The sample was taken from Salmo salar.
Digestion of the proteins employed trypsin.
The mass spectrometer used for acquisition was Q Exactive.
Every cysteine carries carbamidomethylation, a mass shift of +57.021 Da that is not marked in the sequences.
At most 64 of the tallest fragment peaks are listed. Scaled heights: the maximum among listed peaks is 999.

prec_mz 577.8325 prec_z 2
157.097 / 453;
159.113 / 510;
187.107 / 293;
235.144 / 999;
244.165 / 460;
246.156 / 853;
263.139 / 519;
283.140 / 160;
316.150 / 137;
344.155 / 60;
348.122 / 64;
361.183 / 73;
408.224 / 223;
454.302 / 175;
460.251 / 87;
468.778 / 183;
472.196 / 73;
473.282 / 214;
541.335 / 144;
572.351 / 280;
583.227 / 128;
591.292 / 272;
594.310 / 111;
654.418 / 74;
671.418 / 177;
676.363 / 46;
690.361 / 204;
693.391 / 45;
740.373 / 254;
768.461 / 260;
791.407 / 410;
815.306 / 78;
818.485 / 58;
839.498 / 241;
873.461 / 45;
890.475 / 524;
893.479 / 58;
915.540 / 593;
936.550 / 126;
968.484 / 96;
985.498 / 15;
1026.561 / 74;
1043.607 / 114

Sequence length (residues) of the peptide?
Number of residues: 11.

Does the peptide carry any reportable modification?
No, there is none to report.

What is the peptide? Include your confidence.
FAPANLSPLPK
Confidence: 0.99

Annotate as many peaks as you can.
| m/z | ion |
|---|---|
| 244.165 | y2 |
| 454.302 | y4 |
| 468.778 | y9++ |
| 541.335 | y5 |
| 654.418 | y6 |
| 768.461 | y7 |
| 839.498 | y8 |
| 893.479 | b9-H2O |
| 936.550 | y9 |

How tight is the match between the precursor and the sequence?
We calculate m/z 577.8320, so the error is +0.8 ppm.

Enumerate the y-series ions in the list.
y2, y4, y5, y6, y7, y8 and y9.

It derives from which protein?
Inter-alpha-trypsin inhibitor heavy chain H2 (LOC106609267, A0A1S3SG78), residues 290 to 300 (not unique: other genes encoding it, 1).